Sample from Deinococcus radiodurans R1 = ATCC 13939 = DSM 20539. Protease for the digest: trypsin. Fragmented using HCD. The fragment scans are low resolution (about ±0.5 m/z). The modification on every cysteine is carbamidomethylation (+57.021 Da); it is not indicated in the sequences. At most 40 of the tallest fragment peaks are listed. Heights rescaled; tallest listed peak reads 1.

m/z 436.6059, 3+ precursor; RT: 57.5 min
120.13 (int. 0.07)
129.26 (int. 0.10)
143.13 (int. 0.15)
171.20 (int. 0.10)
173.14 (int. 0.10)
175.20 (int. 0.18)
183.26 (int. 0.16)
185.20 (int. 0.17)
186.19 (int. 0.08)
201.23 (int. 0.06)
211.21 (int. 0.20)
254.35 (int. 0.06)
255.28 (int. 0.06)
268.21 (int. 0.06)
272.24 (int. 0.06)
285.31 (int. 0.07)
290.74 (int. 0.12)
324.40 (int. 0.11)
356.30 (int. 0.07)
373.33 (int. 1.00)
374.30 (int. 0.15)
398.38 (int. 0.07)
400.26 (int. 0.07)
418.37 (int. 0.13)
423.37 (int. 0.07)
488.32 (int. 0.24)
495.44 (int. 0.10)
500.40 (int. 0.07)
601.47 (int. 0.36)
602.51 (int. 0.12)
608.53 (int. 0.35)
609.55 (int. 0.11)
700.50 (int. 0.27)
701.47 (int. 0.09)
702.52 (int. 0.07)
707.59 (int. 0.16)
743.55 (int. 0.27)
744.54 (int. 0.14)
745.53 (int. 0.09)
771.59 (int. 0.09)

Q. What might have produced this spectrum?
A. VGKPLIVLDPTR
Posterior probability: 0.99
Could also be: none found

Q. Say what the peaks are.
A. 175.20 = y1, 373.33 = y3, 488.32 = y4, 601.47 = y5, 700.50 = y6, 285.31 = b3, 143.13 = b3^2, 495.44 = b5, 608.53 = b6, 707.59 = b7, 356.30 = y3-NH3, 398.38 = y7-H2O^2, 268.21 = b3-NH3, 129.26 = a2, 374.30 = y3 isotope, 602.51 = y5 isotope, 609.55 = b6 isotope, 701.47 = y6 isotope

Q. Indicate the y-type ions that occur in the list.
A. y1, y3, y4, y5 and y6.